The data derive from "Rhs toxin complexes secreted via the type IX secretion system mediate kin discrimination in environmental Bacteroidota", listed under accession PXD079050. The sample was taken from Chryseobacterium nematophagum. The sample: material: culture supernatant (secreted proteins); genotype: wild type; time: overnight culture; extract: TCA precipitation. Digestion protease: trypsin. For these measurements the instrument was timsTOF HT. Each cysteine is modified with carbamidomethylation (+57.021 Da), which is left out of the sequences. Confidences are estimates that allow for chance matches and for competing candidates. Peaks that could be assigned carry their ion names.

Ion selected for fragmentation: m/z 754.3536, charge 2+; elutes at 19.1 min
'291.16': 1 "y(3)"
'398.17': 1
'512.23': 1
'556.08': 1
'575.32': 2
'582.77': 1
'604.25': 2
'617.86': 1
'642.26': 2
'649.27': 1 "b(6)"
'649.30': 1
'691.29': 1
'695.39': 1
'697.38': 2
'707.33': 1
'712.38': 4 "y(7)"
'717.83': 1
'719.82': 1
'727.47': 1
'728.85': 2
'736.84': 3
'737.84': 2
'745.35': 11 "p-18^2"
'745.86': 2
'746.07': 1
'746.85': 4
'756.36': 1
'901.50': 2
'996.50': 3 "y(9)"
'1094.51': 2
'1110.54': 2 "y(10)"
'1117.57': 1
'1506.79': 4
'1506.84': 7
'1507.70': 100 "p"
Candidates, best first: {"GPNENHFHINGGSK": "90%"}
Mass error: -2.5 ppm; Intensity explained: 71%; Bond coverage: 5 of 13; Source protein: Uncharacterized protein (D1632_10705, A0A3M7LBD7); Species: Chryseobacterium nematophagum; Residues the ladder does not order: G1-E4, H8-G11, G12-K14